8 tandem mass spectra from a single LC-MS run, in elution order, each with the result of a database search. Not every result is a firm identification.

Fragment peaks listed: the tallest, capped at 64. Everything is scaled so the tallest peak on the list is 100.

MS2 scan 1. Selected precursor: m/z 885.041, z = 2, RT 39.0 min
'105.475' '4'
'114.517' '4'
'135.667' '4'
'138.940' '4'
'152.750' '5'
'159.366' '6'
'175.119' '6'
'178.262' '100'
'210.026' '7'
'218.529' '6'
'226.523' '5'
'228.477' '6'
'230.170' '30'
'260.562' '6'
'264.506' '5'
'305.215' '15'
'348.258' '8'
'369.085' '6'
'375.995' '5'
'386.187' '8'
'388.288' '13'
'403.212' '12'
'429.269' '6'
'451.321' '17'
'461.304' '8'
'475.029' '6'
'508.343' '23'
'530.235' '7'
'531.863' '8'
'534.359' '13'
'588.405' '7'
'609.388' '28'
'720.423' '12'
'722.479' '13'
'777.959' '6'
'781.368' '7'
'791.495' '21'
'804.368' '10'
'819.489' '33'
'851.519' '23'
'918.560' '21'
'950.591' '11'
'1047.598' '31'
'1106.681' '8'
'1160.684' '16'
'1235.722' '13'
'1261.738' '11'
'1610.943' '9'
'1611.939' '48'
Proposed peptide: TK[+304.2071]EGVVEITGK[+304.2071] (confidence 99%)
Molecular formula: C66[13C]14H139N15[15N]4O24; Explained intensity: 45%; Neutral mass: 1768.067 Da
Labelled peaks:
819.489	b5
1047.598	b7
609.388	y3
851.519	y5
508.343	y2
918.560	b6
791.495	a5
451.321	y1
1160.684	b8
305.215	intact tag
534.359	b2
722.479	y4
1235.722	y9
720.423	b4
950.591	y6
1261.738	b9
1106.681	y8

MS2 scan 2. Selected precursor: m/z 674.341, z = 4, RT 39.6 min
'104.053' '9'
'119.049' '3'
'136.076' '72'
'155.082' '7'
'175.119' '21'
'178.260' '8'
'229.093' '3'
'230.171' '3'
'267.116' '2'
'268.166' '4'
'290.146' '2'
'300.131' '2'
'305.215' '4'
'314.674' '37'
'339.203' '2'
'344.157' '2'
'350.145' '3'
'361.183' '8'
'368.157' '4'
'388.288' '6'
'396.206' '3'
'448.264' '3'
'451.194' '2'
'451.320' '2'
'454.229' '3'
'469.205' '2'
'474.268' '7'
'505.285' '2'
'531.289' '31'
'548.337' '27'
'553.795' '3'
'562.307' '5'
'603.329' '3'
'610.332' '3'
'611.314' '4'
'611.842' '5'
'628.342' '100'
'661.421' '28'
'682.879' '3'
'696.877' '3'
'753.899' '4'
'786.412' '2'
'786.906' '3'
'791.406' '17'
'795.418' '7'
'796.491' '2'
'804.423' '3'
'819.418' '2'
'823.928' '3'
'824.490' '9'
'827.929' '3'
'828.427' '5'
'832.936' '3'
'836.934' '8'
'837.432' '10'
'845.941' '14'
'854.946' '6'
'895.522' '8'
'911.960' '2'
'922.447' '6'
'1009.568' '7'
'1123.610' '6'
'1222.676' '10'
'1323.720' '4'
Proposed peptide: K[+304.2071]DLYANNVM[+15.9949]SGGTTMYPGIADR (confidence 80%); else K[+304.2071]DLYANNVMSGGTTM[+15.9949]YPGIADR (confidence 5%)
Positional isomers that this scan does not fully resolve.
Neutral mass: 2693.335 Da
Labelled peaks, assuming the first:
628.342	y6
136.076	immonium Y
314.674	y6^2+
531.289	y5
661.421	b3
548.337	b2
175.119	y1
791.406	y7
1222.676	b8
824.490	b4
104.053	immonium M
895.522	b5
361.183	y3
155.082	internal PG
474.268	y4
1009.568	b6
1123.610	b7
922.447	y8
611.842	b8^2+
562.307	b7^2+
305.215	intact tag
268.166	internal PGI
611.314	y6-NH3
553.795	b7-NH3^2+
454.229	internal PGIAD
603.329	b8-NH3^2+
396.206	y7^2+
229.093	internal NN
610.332	y6-H2O
448.264	b5^2+
344.157	y3-NH3
796.491	a4
339.203	internal PGIA
300.131	internal ANN
505.285	b6^2+
290.146	y2

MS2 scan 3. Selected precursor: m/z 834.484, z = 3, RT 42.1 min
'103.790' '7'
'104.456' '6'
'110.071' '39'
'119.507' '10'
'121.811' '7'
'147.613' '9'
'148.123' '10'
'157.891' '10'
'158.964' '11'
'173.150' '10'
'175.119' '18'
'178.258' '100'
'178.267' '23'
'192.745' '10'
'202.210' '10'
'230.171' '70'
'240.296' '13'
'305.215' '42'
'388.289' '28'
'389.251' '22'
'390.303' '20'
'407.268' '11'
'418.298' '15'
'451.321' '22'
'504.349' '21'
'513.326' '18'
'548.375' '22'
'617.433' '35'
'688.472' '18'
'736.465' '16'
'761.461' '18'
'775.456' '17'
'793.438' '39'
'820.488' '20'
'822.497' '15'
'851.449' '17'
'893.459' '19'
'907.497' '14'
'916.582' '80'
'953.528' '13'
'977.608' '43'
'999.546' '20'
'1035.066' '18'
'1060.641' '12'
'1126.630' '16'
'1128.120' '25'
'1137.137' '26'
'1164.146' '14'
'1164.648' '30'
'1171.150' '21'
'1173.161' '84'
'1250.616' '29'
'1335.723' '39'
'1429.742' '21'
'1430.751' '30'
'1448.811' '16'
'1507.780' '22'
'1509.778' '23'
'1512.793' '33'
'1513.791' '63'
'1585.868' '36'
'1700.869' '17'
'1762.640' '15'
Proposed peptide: K[+304.2071]ALAIDHLNEDQLREK[+304.2071] (confidence 95%)
Molecular formula: C97[13C]14H187N27[15N]4O33; Explained intensity: 32%; Neutral mass: 2500.430 Da
Labelled peaks:
916.582	b6
977.608	y5
305.215	intact tag
110.071	immonium H
793.438	y10^2+
1335.723	y8
1585.868	y10
617.433	b3
451.321	y1
504.349	b2
999.546	y14^2+
688.472	b4
1035.066	y15^2+
1448.811	y9
736.465	y3
907.497	y12^2+

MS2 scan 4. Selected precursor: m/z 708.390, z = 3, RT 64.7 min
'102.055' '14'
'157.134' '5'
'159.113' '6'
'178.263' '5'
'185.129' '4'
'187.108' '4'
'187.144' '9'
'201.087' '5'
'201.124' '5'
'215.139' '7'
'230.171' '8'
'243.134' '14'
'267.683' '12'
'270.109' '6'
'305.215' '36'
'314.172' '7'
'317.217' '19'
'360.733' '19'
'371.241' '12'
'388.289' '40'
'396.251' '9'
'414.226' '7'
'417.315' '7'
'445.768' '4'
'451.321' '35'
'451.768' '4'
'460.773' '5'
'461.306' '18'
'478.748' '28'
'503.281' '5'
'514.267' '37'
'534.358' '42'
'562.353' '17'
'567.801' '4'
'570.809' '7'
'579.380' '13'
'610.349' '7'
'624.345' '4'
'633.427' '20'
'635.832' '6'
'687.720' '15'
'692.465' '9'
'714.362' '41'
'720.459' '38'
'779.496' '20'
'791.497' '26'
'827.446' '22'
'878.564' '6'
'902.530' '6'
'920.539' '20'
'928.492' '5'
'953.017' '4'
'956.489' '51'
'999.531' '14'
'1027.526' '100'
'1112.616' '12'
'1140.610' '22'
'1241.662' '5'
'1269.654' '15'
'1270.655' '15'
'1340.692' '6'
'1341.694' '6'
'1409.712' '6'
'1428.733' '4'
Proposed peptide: SDIGEVILVGGMTRM[+15.9949]PK[+304.2071] (confidence 25%); else SDIGEVILVGGM[+15.9949]TRMPK[+304.2071] (confidence 10%)
Positional isomers that this scan does not fully resolve.
Neutral mass: 2122.148 Da
Labelled peaks, assuming the first:
714.362	b7
305.215	intact tag
451.321	y1
1140.610	y7
827.446	b8
102.055	immonium E
570.809	y7^2+
1428.733	b14

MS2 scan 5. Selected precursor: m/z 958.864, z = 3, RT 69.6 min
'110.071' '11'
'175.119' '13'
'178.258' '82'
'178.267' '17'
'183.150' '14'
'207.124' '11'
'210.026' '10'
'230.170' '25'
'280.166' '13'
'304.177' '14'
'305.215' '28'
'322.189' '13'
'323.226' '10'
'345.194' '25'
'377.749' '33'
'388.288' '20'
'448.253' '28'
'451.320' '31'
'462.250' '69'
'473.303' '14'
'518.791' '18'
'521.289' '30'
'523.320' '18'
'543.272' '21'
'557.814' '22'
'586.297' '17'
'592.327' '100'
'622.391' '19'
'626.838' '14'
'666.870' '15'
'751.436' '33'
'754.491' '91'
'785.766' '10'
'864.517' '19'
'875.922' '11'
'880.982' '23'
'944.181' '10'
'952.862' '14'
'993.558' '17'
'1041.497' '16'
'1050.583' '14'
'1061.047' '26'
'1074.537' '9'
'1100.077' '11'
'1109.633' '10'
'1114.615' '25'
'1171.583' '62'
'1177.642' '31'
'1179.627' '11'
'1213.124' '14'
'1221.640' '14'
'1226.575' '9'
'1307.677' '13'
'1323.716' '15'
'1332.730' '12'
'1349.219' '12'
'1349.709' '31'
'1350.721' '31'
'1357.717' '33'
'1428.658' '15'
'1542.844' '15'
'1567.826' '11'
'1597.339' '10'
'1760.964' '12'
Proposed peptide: [+304.2071]-TDLEK[+304.2071]DIISDTSGDFRK[+304.2071] plus a sodium ion in place of a proton (+21.982 Da), site not determined (confidence 40%)
Neutral mass: 2873.570 Da
Labelled peaks:
754.491	y3
377.749	y3^2+
451.320	y1
1177.642	y15^2+
521.289	b2
305.215	intact tag
1061.047	b14^2+
1114.615	y7
880.982	b10^2+
557.814	y7^2+
666.870	b6^2+
1542.844	y11
952.862	prec-H2O^3+
1332.730	b6
1760.964	b10

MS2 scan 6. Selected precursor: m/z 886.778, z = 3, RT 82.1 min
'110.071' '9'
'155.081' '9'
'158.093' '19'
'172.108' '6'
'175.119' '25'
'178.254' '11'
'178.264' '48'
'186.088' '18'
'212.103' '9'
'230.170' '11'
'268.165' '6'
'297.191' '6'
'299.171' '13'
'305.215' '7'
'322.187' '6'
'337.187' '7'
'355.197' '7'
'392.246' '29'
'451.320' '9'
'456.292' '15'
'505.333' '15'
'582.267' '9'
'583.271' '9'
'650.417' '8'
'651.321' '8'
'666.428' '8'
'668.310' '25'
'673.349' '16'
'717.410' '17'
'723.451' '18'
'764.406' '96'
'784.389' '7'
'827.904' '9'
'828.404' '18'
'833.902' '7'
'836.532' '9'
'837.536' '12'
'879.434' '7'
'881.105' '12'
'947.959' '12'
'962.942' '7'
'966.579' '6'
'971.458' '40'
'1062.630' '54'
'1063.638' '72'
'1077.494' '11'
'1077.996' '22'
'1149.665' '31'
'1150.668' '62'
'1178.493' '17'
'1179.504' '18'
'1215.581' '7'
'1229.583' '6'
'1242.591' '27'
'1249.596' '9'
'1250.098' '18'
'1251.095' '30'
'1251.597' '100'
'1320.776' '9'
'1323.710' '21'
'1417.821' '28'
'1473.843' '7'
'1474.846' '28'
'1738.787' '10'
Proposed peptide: [+304.2071]-SIPDGTEHGDFLALDLGGTNFR + a sodium ion in place of a proton (+21.982 Da) (site open) (confidence 90%)
Neutral mass: 2657.312 Da
Labelled peaks:
764.406	y7
971.458	y18^2+
392.246	b1
1242.591	b21^2+
668.310	b10^2+
175.119	y1
1077.996	y20^2+ isotope
1323.710	y12
158.093	y1-NH3
717.410	b4
505.333	b2
881.105	prec-NH3^3+
947.959	b15^2+
1077.494	y20^2+
110.071	immonium H
827.904	y15^2+
651.321	y6
879.434	y8
833.902	b13^2+
305.215	intact tag
962.942	y18-NH3^2+
322.187	y2

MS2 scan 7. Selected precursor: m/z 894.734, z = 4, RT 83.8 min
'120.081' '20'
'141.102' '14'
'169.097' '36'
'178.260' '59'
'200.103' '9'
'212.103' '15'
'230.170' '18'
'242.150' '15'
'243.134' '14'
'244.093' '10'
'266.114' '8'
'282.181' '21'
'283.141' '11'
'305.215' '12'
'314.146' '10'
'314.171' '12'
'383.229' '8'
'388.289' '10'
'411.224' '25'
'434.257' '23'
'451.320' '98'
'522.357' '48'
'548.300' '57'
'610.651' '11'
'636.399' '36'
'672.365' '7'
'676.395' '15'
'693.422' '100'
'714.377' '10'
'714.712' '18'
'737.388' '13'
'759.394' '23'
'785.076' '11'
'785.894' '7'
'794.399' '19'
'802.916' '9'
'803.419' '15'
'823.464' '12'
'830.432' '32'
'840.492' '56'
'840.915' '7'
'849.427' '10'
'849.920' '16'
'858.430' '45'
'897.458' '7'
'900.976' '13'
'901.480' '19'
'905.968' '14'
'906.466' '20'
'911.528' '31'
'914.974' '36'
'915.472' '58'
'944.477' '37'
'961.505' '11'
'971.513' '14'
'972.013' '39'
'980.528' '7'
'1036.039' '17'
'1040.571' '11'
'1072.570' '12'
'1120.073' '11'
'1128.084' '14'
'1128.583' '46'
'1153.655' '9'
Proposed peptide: ENPNANK[+304.2071]GTLEDQIIQANPALEAFGNAK[+304.2071] (confidence 99%)
Molecular formula: C143[13C]14H253N39[15N]4O51; Explained intensity: 63%; Neutral mass: 3574.907 Da
Labelled peaks:
693.422	y4
451.320	y1
915.472	b14^2+ isotope
840.492	y5
522.357	y2
858.430	b13^2+
169.097	internal PA
636.399	y3
914.974	b14^2+
911.528	y6
411.224	internal PALE
282.181	internal PAL
906.466	b14-NH3^2+
120.081	immonium F
794.399	b12^2+
849.920	b13-NH3^2+
212.103	internal NP
676.395	y4-NH3
242.150	internal QI
243.134	internal LE
141.102	internal PA-CO
905.968	b14-H2O^2+
1128.084	b18^2+
971.513	b15^2+
823.464	y5-NH3
1072.570	b7
305.215	intact tag
314.171	internal ALE
1040.571	y7
283.141	internal PNA
244.093	b2
314.146	internal QAN
849.427	b13-H2O^2+
1153.655	y8
200.103	internal QA
785.894	b12-NH3^2+
672.365	b10^2+

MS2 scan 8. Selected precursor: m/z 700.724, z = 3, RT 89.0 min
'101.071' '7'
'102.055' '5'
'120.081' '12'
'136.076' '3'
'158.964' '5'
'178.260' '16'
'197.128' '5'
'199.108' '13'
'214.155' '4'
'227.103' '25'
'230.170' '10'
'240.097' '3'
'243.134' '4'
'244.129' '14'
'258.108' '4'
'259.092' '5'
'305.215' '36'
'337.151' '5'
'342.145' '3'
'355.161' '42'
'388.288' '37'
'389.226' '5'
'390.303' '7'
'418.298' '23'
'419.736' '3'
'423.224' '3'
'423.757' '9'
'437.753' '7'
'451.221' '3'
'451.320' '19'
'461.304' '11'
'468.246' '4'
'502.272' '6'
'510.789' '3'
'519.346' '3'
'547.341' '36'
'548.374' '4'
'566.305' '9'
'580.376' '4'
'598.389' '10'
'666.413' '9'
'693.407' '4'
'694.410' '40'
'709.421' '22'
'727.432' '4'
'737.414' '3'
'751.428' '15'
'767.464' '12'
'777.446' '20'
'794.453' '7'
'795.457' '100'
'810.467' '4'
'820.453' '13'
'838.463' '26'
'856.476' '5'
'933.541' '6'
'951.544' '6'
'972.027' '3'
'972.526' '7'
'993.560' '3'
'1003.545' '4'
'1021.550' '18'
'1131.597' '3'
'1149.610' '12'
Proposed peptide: unassigned
Neutral mass: 2099.150 Da

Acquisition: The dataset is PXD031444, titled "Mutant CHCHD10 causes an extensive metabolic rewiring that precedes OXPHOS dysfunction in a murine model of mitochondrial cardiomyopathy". The sample is from Mus musculus. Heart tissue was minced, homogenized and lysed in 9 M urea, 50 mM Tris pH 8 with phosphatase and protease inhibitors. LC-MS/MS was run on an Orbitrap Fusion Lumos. Digestion protease: trypsin. For these measurements the instrument was Orbitrap Fusion Lumos and fragmentation was done by HCD.